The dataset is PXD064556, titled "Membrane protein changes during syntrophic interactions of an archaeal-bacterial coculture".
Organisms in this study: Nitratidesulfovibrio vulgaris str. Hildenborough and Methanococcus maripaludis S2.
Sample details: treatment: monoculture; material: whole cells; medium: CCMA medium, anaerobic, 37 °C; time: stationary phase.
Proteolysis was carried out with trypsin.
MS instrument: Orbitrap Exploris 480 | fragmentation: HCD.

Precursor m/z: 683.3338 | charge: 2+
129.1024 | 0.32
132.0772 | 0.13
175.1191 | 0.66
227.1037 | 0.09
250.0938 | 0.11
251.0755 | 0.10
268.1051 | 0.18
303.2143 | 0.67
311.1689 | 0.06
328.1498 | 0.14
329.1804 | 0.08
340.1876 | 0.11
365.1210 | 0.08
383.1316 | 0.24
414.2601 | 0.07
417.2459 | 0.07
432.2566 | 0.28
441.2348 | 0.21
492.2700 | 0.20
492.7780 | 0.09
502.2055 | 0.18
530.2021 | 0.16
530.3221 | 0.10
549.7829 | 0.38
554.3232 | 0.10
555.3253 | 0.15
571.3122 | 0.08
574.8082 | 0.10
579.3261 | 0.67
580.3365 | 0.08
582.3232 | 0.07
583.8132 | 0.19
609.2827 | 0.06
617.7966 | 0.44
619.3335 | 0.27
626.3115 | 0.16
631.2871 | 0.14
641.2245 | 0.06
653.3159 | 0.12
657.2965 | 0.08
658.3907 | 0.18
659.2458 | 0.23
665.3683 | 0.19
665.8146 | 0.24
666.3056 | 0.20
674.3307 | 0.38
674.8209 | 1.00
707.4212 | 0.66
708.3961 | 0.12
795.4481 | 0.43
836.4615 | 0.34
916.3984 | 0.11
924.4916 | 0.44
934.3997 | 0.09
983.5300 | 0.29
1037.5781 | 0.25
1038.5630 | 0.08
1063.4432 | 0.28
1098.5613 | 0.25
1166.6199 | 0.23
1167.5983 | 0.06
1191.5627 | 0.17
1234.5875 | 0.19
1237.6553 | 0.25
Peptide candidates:
1) NH(+15.99)DFEKFEKR (confidence 0.90)
Modifications: oxidation on H2
Molecular formula: C60H88N18O19
Mass error: +4.2 ppm
Explained intensity: 59%
Bond coverage: 9 of 9
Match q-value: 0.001
Neutral mass: 1364.653 Da
Stretches of unproven order: none
Annotation:
p-NH3++	674.8209
y2	303.2143
y4	579.3261
y5	707.4212
y1	175.1191
y9-NH3++	617.7966
p-H2O++	674.3307
y8++	549.7829
y6	836.4615
y7	983.5300
b8	1063.4432
y3	432.2566
y8	1098.5613
b3	383.1316
b5	659.2458
y7++	492.2700
y9-NH3	1234.5875
a4	502.2055
b2	268.1051
b4	530.2021
y9++	626.3115
b7-H2O	916.3984
b2-H2O	250.0938
b2-NH3	251.0755
b7	934.3997
b3-H2O	365.1210